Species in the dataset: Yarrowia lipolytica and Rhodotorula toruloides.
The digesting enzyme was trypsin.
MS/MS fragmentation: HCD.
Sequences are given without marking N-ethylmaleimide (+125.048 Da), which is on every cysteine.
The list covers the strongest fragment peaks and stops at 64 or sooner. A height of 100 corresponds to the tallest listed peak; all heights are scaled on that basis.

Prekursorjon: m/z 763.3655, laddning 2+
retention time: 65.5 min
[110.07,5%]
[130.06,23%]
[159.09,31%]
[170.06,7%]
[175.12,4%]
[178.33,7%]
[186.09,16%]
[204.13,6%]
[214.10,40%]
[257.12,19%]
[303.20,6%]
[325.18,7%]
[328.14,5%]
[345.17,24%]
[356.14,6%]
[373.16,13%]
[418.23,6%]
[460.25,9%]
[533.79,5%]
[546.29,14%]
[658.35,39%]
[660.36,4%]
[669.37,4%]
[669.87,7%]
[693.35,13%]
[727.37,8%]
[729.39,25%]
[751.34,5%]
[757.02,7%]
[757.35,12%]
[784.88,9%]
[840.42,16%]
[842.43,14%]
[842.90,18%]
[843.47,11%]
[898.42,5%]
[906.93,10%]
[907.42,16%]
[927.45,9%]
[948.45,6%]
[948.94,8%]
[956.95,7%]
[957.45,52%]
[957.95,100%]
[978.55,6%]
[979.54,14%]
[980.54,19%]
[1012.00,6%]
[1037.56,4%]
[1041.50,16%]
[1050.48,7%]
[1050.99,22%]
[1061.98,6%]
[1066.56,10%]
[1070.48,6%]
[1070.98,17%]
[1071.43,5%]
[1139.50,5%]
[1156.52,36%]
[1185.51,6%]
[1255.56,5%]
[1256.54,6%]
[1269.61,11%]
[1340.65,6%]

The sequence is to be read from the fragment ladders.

Since the precursor at m/z 763.3655 has charge 2+, its neutral mass is 1524.716 Da.

y series, read from the C-terminus, beginning at water plus a proton (19.018):
y2 204.13: +185.11 = maybe G + K; order not shown
y3 303.20: +99.07 = V
y4 418.23: +115.03 = D
y ion 546.29: +128.06 = maybe Q, or A + G; order not shown
y ion 693.35: +147.06 = F
y ion 840.42: +147.07 = F
y ion 927.45: +87.03 = S
y ion 1041.50: +114.05 = N
y ion 1156.52: +115.02 = D
y ion 1269.61: +113.09 = L/I
y ion 1340.65: +71.04 = A
What remains between the final y ion and the whole peptide (MH+)? 185.07 = maybe A + N, or G + Q; order not shown

b series, reading in from the N-terminus, initial value a proton (1.007):
b2 186.09: +185.08 = maybe A + N, or G + Q; order not shown
b3 257.12: +71.03 = A

Together the steps give [185.08 Da]ALDNSFF[128.06 Da]DV[185.11 Da], with each open stretch written as its mass. L = Leu or Ile.

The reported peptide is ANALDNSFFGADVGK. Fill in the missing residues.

AN weighs 185.080, for the gap of 185.08.
GA weighs 128.059, for the gap of 128.06.
GK weighs 185.116, for the gap of 185.11.
Peptide mass: 1524.721 Da (calculated).

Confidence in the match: confident, 99%
Interpreted peaks:
- b2, 186.09
- y2, 204.13
- b3, 257.12
- y3, 303.20
- y4, 418.23
- y6, 546.29
- y7, 693.35
- y8, 840.42
- y9, 927.45
- y10, 1041.50
- y11-NH3, 1139.50
- y11, 1156.52
- y12, 1269.61
- y13, 1340.65